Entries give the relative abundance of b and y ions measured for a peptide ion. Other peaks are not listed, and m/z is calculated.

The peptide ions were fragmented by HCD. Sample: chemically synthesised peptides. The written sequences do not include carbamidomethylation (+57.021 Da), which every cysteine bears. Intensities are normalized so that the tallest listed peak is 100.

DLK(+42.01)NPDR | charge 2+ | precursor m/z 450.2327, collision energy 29
[175.119,27.00] "y1"
[229.118,13.00] "b2"
[290.146,4.00] "y2"
[336.177,15.00] "y5 2+"
[387.199,70.02] "y3"
[392.719,3.00] "y6 2+"
[399.224,31.01] "b3"
[501.242,98.00] "y4"
[671.347,100.00] "y5"

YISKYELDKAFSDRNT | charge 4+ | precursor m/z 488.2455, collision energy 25
[120.066,4.00] "y1"
[277.155,7.00] "b2"
[469.738,2.00] "y8 2+"
[505.237,1.00] "y4"
[527.252,2.00] "y9 2+"
[529.599,4.00] "y13 3+"
[558.609,100.00] "y14 3+"
[583.794,5.00] "y10 2+"
[592.269,6.00] "y5"
[596.304,37.01] "y15 3+"
[648.315,4.00] "y11 2+"
[729.847,18.01] "y12 2+"
[739.337,4.00] "y6"
[810.374,2.00] "y7"
[837.410,2.00] "y14 2+"

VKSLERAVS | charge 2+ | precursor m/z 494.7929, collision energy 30
[106.050,3.00] "y1"
[228.171,15.00] "b2"
[315.203,3.00] "b3"
[357.219,2.00] "b6 2+"
[392.737,4.00] "b7 2+"
[432.257,2.00] "y4"
[442.272,11.00] "b8 2+"
[445.259,34.01] "y8 2+"
[561.299,5.00] "y5"
[674.383,10.00] "y6"
[761.415,100.00] "y7"
[784.468,3.00] "b7"
[889.510,4.00] "y8"

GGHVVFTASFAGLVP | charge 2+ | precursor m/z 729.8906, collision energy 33
[116.071,45.00] "y1"
[215.139,23.00] "y2"
[252.109,7.00] "b3"
[351.178,13.00] "b4"
[428.719,7.00] "b9 2+"
[450.246,18.99] "b5"
[502.253,13.00] "b10 2+"
[537.772,23.00] "b11 2+"
[566.283,22.00] "b12 2+"
[597.314,14.00] "b6"
[698.362,10.00] "b7"
[701.380,3.00] "y14 2+"
[769.399,18.01] "b8"
[856.431,23.00] "b9"
[1003.500,9.00] "b10"
[1074.537,16.00] "b11"
[1131.558,100.00] "b12"
[1244.642,27.00] "b13"
[1343.711,5.00] "b14"
[1344.731,3.00] "y13"

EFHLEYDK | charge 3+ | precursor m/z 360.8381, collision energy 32
[147.113,91.85] "y1"
[213.105,4.08] "y3 2+"
[262.140,100.00] "y2"
[402.698,20.41] "y6 2+"
[414.177,6.12] "b3"
[425.203,38.77] "y3"
[476.232,2.04] "y7 2+"
[527.261,8.16] "b4"
[554.246,8.16] "y4"
[667.330,10.21] "y5"

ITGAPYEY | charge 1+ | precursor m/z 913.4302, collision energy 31
[215.139,5.00] "b2"
[272.160,9.00] "b3"
[311.124,11.00] "y2"
[343.198,10.00] "b4"
[440.250,5.00] "b5"
[474.187,11.00] "y3"
[571.240,100.00] "y4"
[603.314,4.00] "b6"
[642.277,5.00] "y5"
[732.356,3.00] "b7"

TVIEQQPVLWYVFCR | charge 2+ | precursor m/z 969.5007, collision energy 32
[175.119,4.00] "y1"
[201.123,24.00] "b2"
[314.207,6.00] "b3"
[443.250,5.00] "b4"
[482.218,12.00] "y3"
[581.286,5.00] "y4"
[699.367,3.00] "b6"
[744.350,14.00] "y5"
[930.429,18.99] "y6"
[1043.513,15.00] "y7"
[1239.634,100.00] "y9"
[1367.693,17.00] "y10"
[1495.751,11.00] "y11"
[1624.794,5.00] "y12"

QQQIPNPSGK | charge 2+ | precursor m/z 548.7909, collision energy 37
[147.113,7.00] "y1"
[204.134,17.00] "y2"
[257.124,18.99] "b2"
[291.166,12.00] "y3"
[300.161,3.00] "y6 2+"
[385.183,6.00] "b3"
[388.219,100.00] "y4"
[502.262,12.00] "y5"
[599.315,91.99] "y6"
[712.399,12.00] "y7"
[840.457,3.00] "y8"

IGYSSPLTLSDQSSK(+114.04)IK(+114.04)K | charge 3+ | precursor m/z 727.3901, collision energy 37
[147.113,22.00] "y1"
[171.113,27.00] "b2"
[334.176,9.00] "b3"
[389.251,100.00] "y2"
[421.208,5.00] "b4"
[502.335,41.99] "y3"
[581.315,8.00] "y8 2+"
[624.831,7.00] "y9 2+"
[731.897,8.00] "y11 2+"
[744.473,25.00] "y4"
[788.439,4.00] "y12 2+"
[831.505,32.01] "y5"
[836.965,17.00] "y13 2+"
[918.537,39.99] "y6"
[1046.595,21.00] "y7"
[1161.622,30.00] "y8"
[1248.654,68.02] "y9"
[1361.738,34.01] "y10"
[1462.786,31.01] "y11"
[1575.870,6.00] "y12"
[1672.923,7.00] "y13"

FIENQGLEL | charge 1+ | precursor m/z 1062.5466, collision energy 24
[504.245,14.00] "b4"
[559.309,20.00] "y5"
[632.304,56.98] "b5"
[673.352,40.99] "y6"
[689.325,37.99] "b6"
[802.409,100.00] "b7"
[931.452,85.01] "b8"

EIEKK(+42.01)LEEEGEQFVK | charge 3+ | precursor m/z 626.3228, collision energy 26
[147.113,24.00] "y1"
[197.128,25.00] "y3 2+"
[243.134,14.00] "b2"
[246.181,12.00] "y2"
[372.177,2.00] "b3"
[392.234,2.00] "b6 2+"
[393.250,14.00] "y3"
[418.711,2.00] "y7 2+"
[456.755,2.00] "b7 2+"
[500.271,2.00] "b4"
[521.308,15.00] "y4"
[585.798,1.00] "b9 2+"
[604.296,1.00] "y10 2+"
[614.309,7.00] "b10 2+"
[650.351,13.00] "y5"
[670.377,18.99] "b5"
[678.830,1.00] "b11 2+"
[689.348,6.00] "y11 2+"
[707.372,100.00] "y6"
[742.859,2.00] "b12 2+"
[753.396,22.00] "y12 2+"
[783.461,7.00] "b6"
[817.917,58.98] "y13 2+"
[836.415,58.01] "y7"
[874.459,5.00] "y14 2+"
[912.504,7.00] "b7"
[965.457,56.01] "y8"
[1041.546,4.00] "b8"
[1094.500,23.00] "y9"
[1207.584,4.00] "y10"
[1377.690,2.00] "y11"

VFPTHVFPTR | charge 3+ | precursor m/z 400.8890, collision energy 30
[175.119,18.99] "y1"
[247.144,14.00] "b2"
[276.167,1.00] "y2"
[373.219,41.99] "y3"
[378.711,87.01] "y6 2+"
[429.235,29.00] "y7 2+"
[477.761,39.99] "y8 2+"
[520.288,100.00] "y4"
[551.296,10.00] "y9 2+"
[582.303,6.00] "b5"
[619.356,83.98] "y5"
[756.415,33.01] "y6"
[857.463,18.01] "y7"